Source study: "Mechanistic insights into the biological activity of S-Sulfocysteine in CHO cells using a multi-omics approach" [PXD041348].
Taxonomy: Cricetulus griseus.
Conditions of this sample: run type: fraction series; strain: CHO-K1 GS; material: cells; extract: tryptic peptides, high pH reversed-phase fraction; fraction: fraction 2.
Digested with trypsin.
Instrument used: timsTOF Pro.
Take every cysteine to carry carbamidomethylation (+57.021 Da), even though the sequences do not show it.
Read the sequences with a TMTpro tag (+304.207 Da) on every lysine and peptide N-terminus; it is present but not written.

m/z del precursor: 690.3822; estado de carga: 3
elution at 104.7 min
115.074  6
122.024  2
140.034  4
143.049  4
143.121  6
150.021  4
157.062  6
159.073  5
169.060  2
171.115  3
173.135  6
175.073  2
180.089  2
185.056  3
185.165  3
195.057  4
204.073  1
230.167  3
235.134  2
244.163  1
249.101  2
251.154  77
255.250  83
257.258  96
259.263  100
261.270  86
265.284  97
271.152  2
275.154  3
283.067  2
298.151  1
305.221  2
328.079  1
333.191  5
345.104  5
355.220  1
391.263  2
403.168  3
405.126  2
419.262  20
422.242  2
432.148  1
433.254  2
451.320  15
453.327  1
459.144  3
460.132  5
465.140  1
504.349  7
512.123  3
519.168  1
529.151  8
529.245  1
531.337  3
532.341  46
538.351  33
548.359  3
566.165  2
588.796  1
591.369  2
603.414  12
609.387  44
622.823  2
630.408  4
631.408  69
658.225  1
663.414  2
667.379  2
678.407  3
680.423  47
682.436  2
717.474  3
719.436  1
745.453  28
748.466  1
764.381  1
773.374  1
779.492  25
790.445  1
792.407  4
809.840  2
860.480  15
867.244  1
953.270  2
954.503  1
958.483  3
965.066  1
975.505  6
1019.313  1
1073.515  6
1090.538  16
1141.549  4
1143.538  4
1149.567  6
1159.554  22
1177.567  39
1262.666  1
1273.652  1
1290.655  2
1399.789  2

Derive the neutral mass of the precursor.
It comes to 2068.125 Da, via (m/z − 1.00728) × 3.

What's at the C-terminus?
Lysine, K.

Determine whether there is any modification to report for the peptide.
No reportable modification.

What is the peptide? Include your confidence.
NLVNDDDSIVAASK
Match probability: 99%
Alternatives: none found

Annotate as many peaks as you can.
345.104 internal-NDD
391.263 a1
419.262 b1
451.320 y1
460.132 internal-NDDD
504.349 a2
532.341 b2
538.351 y2
603.414 a3
609.387 y3
631.408 b3
680.423 y4
745.453 b4
779.492 y5
860.480 b5
958.483 b6-NH3
975.505 b6
1073.515 b7-NH3
1090.538 b7
1149.567 a8
1159.554 b8-H2O
1177.567 b8
1290.655 b9

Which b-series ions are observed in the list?
b1, b2, b3, b4, b5, b6, b7, b8 and b9.